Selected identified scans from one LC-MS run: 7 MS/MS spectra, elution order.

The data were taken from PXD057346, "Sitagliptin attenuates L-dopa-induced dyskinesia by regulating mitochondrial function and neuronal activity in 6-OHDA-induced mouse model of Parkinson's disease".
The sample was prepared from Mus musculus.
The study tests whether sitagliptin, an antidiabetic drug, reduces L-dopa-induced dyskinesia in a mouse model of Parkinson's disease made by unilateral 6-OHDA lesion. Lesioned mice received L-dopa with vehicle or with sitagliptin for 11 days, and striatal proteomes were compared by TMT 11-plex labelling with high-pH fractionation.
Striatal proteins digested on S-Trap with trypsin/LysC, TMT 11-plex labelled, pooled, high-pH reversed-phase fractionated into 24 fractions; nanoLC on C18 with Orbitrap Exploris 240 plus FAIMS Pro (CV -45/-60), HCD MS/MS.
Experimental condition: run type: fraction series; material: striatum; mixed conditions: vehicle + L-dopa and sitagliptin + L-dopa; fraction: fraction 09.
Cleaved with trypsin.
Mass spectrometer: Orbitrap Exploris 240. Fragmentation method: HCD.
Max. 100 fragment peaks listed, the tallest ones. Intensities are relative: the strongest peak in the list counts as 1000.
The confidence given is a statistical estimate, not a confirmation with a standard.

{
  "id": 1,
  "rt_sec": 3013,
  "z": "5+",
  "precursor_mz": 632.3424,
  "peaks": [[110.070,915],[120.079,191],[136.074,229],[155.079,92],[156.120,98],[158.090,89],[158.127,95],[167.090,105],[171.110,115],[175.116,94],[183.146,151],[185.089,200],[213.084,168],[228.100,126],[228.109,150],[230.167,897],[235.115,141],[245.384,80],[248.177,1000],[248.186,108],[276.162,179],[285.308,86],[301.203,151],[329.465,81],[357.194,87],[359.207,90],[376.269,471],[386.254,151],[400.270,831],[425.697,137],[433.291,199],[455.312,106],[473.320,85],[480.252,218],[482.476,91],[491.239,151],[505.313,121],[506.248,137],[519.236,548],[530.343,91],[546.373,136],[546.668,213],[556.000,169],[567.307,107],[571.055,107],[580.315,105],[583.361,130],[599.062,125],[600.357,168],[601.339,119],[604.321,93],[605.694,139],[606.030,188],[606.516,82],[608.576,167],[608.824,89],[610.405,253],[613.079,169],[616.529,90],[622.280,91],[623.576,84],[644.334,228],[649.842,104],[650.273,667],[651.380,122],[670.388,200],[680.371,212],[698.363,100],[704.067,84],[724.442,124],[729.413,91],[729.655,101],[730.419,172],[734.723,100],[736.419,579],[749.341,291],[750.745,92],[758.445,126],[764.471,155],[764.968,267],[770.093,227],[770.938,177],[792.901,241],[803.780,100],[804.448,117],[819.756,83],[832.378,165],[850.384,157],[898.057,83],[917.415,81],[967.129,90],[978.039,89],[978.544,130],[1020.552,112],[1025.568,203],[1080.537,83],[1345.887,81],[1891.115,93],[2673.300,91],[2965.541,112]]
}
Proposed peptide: [TMT6plex]-EC[Carbamidomethyl]MVTTPTGHK[TMT6plex]YEGVK[TMT6plex]FEK[TMT6plex]
ID confidence: confident, 99%
Annotated peaks:
110.070 → immonium H
230.167 → tag ion
650.273 → b3
736.419 → y13 3+
519.236 → b2
376.269 → y1
749.341 → b4
136.074 → immonium Y
670.388 → y11 3+
120.079 → immonium F
606.030 → y9 3+ M+1
832.378 → b5-H2O
850.384 → b5
491.239 → a2
605.694 → y9 3+
583.361 → y6 2+
651.380 → y10 3+
505.313 → y2
803.780 → y15 3+
729.413 → y8 2+
622.280 → a3
359.207 → b1
704.067 → y12 3+

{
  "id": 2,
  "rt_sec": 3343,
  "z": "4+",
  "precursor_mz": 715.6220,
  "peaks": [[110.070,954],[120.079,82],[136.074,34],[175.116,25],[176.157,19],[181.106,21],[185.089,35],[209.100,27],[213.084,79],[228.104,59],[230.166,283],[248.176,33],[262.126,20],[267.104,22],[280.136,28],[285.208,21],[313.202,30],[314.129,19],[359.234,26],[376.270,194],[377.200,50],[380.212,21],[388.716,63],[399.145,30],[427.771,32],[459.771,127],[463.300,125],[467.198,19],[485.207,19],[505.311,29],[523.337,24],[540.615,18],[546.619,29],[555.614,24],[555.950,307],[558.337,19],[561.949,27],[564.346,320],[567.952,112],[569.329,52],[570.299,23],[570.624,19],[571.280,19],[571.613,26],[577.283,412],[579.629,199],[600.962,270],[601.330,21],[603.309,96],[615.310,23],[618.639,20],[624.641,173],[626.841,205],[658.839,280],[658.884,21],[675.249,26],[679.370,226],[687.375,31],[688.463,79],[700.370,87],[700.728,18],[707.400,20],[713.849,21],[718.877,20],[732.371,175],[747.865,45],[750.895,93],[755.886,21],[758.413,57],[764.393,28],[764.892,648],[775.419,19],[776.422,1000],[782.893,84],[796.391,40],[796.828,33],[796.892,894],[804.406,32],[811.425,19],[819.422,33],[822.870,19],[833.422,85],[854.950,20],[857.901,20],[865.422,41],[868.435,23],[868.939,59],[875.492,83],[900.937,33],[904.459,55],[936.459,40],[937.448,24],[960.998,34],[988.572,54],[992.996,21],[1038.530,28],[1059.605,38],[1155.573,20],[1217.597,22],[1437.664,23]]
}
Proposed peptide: [TMT6plex]-M[Oxidation]PSK[TMT6plex]PGEDFEHAALVPDTSK[TMT6plex]
ID confidence: confident, 99%
Annotated peaks:
776.422 → y5
110.070 → immonium H
796.892 → b10 2+
577.283 → b11 3+
564.346 → y3
230.166 → tag ion
658.839 → b8 2+
600.962 → b12 3+
679.370 → y4
376.270 → y1
732.371 → b9 2+
624.641 → b13 3+
459.771 → b4 2+
463.300 → y2
875.492 → y6
120.079 → immonium F
213.084 → internal PD
388.716 → y5 2+
758.413 → y5-H2O
988.572 → y7
377.200 → b1
865.422 → b11 2+
936.459 → b13 2+
1059.605 → y8
185.089 → internal PS
900.937 → b12 2+
399.145 → internal PGED
280.136 → internal HAA
209.100 → internal HA
675.249 → internal PGEDFE
267.104 → internal EH
181.106 → internal HA-CO
992.996 → b14 2+
601.330 → b7 2+
485.207 → internal FEHA
314.129 → internal PDT

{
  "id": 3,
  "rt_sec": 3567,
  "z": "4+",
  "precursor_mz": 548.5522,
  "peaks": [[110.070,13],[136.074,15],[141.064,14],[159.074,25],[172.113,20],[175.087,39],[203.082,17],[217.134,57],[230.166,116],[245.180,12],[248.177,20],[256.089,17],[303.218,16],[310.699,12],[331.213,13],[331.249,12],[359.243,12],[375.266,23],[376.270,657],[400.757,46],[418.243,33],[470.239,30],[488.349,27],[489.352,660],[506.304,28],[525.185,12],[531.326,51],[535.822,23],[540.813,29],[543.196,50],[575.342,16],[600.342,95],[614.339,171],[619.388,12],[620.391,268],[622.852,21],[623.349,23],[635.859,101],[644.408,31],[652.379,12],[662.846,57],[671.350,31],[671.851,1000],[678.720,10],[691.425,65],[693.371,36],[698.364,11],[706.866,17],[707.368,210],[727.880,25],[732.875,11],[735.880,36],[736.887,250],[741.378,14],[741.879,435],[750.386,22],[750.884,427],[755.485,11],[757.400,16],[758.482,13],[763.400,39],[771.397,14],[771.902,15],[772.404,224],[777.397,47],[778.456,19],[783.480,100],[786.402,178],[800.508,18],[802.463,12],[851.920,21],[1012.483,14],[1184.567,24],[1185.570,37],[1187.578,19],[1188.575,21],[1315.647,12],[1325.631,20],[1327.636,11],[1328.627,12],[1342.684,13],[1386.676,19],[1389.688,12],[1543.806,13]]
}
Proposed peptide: [TMT6plex]-TSILRPGGSEDASAMLK[TMT6plex]
ID confidence: confident, 99%
Annotated peaks:
671.851 → b11 2+
489.352 → y2
376.270 → y1
741.879 → b13-H2O 2+
750.884 → b13 2+
620.391 → y3
707.368 → b12 2+
786.402 → b14 2+
614.339 → b10 2+
230.166 → tag ion
783.480 → b5-NH3
691.425 → y4
662.846 → b11-H2O 2+
531.326 → b3
543.196 → internal PGGSED
777.397 → b14-H2O 2+
400.757 → b5 2+
175.087 → internal AM-CO
418.243 → b2
644.408 → b4
540.813 → b9-H2O 2+
506.304 → b8 2+
159.074 → internal AS
851.920 → b15 2+
778.456 → y5
800.508 → b5
203.082 → internal AM
303.218 → a1
141.064 → internal AS-H2O
1342.684 → b11
331.213 → b1
310.699 → y3 2+
245.180 → y2 2+
359.243 → y1-NH3
698.364 → b12-H2O 2+

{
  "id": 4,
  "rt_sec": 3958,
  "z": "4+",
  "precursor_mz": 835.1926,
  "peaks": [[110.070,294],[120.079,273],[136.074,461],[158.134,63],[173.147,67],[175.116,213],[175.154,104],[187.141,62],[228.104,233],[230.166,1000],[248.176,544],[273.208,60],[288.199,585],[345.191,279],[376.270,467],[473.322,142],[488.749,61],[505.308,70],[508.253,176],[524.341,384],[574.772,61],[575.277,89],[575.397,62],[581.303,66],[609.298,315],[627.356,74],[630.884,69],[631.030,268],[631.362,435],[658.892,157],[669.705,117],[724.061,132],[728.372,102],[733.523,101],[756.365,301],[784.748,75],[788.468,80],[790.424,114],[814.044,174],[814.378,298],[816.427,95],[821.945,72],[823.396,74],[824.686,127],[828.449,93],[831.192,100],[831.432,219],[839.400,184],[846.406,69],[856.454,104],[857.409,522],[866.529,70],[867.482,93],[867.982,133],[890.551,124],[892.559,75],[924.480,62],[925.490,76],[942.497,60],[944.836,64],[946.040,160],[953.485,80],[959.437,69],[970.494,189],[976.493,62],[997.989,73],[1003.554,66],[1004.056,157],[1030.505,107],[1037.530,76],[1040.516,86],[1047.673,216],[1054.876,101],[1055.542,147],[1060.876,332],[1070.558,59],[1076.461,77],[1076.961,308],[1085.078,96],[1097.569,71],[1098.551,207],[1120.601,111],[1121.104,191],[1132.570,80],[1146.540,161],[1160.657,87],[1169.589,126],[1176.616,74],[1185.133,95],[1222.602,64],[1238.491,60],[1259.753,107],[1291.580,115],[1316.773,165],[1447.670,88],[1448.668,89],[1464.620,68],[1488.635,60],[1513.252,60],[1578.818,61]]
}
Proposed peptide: [TMT6plex]-DYTFTIQAYDC[Carbamidomethyl]GK[TMT6plex]GPDGTGVK[TMT6plex]K[TMT6plex]
ID confidence: confident, 99%
Annotated peaks:
230.166 → tag ion
857.409 → b5
376.270 → y1
136.074 → immonium Y
631.362 → y12 3+ M+1
524.341 → y6 2+
609.298 → b3
756.365 → b4
345.191 → b1
120.079 → immonium F
631.030 → y12 3+
1047.673 → y6
1098.551 → b7
1121.104 → y15 2+ M+1
970.494 → b6
839.400 → b5-H2O
508.253 → b2
1316.773 → y9
946.040 → y12 2+
1004.056 → y13 2+ M+1
658.892 → y9 2+
1169.589 → b8
1120.601 → y15 2+
1259.753 → y8
728.372 → a4
733.523 → y2
1085.078 → y14 2+
1448.668 → b10 M+1
1447.670 → b10
627.356 → internal K[TMT6plex]GPD
1003.554 → y13 2+
581.303 → a3
942.497 → a6
1070.558 → a7

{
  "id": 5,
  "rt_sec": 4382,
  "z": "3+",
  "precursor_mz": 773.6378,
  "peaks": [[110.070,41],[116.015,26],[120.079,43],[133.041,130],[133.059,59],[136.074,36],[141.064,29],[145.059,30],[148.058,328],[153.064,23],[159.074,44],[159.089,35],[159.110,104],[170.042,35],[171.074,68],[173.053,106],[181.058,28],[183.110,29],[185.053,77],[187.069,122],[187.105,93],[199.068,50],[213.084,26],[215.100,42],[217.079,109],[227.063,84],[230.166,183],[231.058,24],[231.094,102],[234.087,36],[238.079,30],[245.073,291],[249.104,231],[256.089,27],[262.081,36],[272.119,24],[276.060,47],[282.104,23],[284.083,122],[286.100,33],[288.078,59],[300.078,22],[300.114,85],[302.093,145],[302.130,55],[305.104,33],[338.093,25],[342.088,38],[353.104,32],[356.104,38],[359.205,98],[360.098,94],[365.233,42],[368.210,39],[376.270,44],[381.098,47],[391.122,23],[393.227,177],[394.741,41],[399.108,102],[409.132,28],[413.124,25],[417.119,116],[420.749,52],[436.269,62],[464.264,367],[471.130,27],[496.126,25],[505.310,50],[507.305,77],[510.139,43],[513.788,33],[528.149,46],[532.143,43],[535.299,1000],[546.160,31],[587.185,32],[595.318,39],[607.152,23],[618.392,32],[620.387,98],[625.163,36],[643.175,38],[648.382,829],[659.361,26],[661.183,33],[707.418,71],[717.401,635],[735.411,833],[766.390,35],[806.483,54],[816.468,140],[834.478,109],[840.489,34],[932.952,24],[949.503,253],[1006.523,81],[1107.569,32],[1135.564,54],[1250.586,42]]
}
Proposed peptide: [TMT6plex]-YAALSVDGEDEDEGDDC[Carbamidomethyl]TE
ID confidence: confident, 99%
Annotated peaks:
535.299 → b3
735.411 → b5
648.382 → b4
717.401 → b5-H2O
464.264 → b2
148.058 → y1
245.073 → internal ED
949.503 → b7
249.104 → y2
230.166 → tag ion
393.227 → b1
302.093 → internal DGE
816.468 → b6-H2O
133.041 → immonium C(cam)
284.083 → internal DGE-H2O
187.069 → internal GE
417.119 → internal DGED
834.478 → b6
217.079 → internal ED-CO
173.053 → internal DG
159.110 → internal SV-CO
231.094 → y2-H2O
620.387 → a4
360.098 → internal DED
187.105 → internal SV
227.063 → internal ED-H2O
1006.523 → b8
507.305 → a3
707.418 → a5
436.269 → a2
288.078 → internal GDD
302.130 → internal SVD
1135.564 → b9
806.483 → a6
276.060 → internal DC[Carbamidomethyl]
159.074 → internal GE-CO
1250.586 → b10
215.100 → internal VD
365.233 → a1
342.088 → internal DED-H2O
262.081 → internal C[Carbamidomethyl]T
136.074 → immonium Y
234.087 → internal C[Carbamidomethyl]T-CO
1107.569 → a9
145.059 → internal DG-CO
409.132 → y3
272.119 → internal VDG
231.058 → internal DD
391.122 → y3-H2O

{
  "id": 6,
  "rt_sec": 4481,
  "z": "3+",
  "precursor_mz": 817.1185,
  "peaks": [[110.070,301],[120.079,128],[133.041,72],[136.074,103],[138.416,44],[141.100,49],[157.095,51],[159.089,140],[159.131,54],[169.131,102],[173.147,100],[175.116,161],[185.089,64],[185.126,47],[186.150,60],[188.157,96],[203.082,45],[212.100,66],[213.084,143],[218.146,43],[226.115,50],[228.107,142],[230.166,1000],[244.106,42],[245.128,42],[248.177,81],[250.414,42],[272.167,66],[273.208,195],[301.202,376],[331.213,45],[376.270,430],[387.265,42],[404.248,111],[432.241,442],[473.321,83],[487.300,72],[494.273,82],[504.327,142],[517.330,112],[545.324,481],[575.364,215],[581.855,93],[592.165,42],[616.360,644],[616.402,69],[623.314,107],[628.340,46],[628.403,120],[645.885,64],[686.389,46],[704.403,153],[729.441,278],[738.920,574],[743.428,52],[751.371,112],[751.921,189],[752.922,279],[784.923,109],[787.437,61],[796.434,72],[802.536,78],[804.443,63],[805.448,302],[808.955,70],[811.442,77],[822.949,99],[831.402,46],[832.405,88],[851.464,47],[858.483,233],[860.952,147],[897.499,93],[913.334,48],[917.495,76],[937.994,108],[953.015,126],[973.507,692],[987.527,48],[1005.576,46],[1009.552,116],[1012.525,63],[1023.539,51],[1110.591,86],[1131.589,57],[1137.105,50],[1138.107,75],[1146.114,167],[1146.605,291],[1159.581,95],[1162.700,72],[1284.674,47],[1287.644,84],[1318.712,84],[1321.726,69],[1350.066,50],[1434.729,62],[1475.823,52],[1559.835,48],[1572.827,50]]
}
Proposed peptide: [TMT6plex]-AMLAIEDWQK[TMT6plex]TEAQK[TMT6plex]
ID confidence: confident, 99%
Annotated peaks:
230.166 → tag ion
973.507 → b7
616.360 → b4
738.920 → y8 2+
545.324 → b3
432.241 → b2
376.270 → y1
301.202 → b1
805.448 → y5
729.441 → b5
858.483 → b6
575.364 → y3
273.208 → a1
704.403 → y4
860.952 → y10 2+
504.327 → y2
159.089 → immonium W
953.015 → y12 2+
1009.552 → y13 2+
517.330 → a3
404.248 → a2
937.994 → b12 2+
822.949 → b10 2+
1159.581 → b8
581.855 → y6 2+
1287.644 → b9
811.442 → precursor-NH3 3+
917.495 → y11 2+
1162.700 → y6
796.434 → y9 2+
487.300 → y2-NH3
645.885 → y7 2+
787.437 → y5-H2O
1131.589 → a8
185.126 → internal LA
686.389 → y4-H2O
245.128 → internal ML

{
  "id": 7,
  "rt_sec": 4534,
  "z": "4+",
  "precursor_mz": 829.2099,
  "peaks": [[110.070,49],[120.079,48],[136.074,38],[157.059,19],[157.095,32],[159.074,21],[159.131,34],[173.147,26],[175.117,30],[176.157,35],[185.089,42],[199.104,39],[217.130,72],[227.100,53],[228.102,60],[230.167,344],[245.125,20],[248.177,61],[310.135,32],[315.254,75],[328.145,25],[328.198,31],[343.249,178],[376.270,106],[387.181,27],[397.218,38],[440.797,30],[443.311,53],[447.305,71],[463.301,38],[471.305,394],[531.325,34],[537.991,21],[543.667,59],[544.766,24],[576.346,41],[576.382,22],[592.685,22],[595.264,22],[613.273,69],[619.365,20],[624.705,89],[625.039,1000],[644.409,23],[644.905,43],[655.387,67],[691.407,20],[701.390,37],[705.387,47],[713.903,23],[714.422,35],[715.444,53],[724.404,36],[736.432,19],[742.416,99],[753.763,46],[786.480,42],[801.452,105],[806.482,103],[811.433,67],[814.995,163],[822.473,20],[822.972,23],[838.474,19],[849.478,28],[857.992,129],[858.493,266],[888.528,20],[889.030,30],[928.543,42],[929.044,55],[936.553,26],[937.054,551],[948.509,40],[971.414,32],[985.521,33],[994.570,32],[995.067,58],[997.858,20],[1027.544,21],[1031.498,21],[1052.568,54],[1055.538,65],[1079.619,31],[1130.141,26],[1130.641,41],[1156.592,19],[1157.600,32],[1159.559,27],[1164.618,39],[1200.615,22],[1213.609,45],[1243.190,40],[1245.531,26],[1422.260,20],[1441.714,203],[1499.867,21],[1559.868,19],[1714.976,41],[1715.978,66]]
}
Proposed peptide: [TMT6plex]-LQPSSSPETGLDPFPSRILK[TMT6plex]EEAK[TMT6plex]
ID confidence: confident, 99%
Annotated peaks:
625.039 → y12 3+
937.054 → y12 2+
471.305 → b2
230.167 → tag ion
1441.714 → b12
343.249 → b1
814.995 → y10 2+
376.270 → y1
806.482 → y10-NH3 2+
742.416 → b5
315.254 → a1
217.130 → internal PF-CO
447.305 → y2
613.273 → internal PETGLD
811.433 → b6-H2O
655.387 → b4
1055.538 → b8
543.667 → y10 3+
995.067 → y13 2+ M+1
929.044 → y12-NH3 2+ M+1
227.100 → internal PE
443.311 → a2
120.079 → immonium F
705.387 → y4
753.763 → y16 3+
1213.609 → b10
644.905 → y7 2+
928.543 → y12-NH3 2+
185.089 → internal PS
576.346 → y3
1130.641 → y16 2+ M+1
1243.190 → y18 2+
948.509 → y22 3+
199.104 → internal PE-CO
724.404 → b5-H2O
714.422 → a5
994.570 → y13 2+
157.095 → internal PS-CO
310.135 → internal PET-H2O
1079.619 → y15 2+
889.030 → y11 2+ M+1
387.181 → internal TGLD
1130.141 → y16 2+
328.145 → internal PET
592.685 → y11 3+
159.074 → internal TG
1027.544 → a8
888.528 → y11 2+
245.125 → internal PF
1422.260 → y22 2+
1156.592 → b9